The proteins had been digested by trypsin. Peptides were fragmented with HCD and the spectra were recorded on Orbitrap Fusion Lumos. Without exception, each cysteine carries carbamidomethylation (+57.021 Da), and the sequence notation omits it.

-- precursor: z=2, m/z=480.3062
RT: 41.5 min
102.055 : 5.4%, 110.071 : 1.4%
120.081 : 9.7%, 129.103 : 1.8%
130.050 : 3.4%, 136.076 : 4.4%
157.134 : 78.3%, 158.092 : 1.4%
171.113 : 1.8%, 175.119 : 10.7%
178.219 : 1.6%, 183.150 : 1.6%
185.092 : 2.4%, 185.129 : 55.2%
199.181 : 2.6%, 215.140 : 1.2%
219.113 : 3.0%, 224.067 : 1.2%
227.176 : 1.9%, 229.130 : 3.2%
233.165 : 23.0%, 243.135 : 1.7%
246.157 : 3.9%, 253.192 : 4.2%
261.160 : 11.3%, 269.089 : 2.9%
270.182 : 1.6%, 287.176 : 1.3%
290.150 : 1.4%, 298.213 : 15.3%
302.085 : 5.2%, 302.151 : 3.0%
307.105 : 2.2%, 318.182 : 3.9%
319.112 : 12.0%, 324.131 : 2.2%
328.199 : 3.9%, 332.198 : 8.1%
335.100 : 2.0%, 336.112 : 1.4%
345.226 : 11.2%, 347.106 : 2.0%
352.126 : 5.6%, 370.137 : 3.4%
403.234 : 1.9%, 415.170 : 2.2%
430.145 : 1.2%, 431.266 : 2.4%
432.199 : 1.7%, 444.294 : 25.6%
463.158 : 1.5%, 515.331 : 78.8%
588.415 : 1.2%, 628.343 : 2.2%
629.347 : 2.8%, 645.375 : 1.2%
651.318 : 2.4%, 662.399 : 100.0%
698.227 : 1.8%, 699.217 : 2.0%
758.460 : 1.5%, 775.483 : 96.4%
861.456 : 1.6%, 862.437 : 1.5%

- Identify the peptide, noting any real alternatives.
  AILFAVVAR (very strong)

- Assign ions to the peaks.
  120.081 [imm F]; 157.134 [a2+]; 158.092 [y1-NH3+]; 171.113 [int(AV)]; 175.119 [y1+]; 185.129 [b2+]; 199.181 [int(IL-CO)]; 219.113 [int(FA)]; 227.176 [int(IL)]; 229.130 [y2-NH3+]; 233.165 [int(LF-CO)]; 246.157 [y2+]; 261.160 [int(LF)]; 270.182 [int(AVV)]; 298.213 [b3+]; 318.182 [int(FAV)]; 328.199 [y3-NH3+]; 332.198 [int(LFA)]; 345.226 [y3+]; 431.266 [int(LFAV)]; 444.294 [y4+]; 515.331 [y5+]; 645.375 [y6-NH3+]; 662.399 [y6+]; 758.460 [y7-NH3+]; 775.483 [y7+]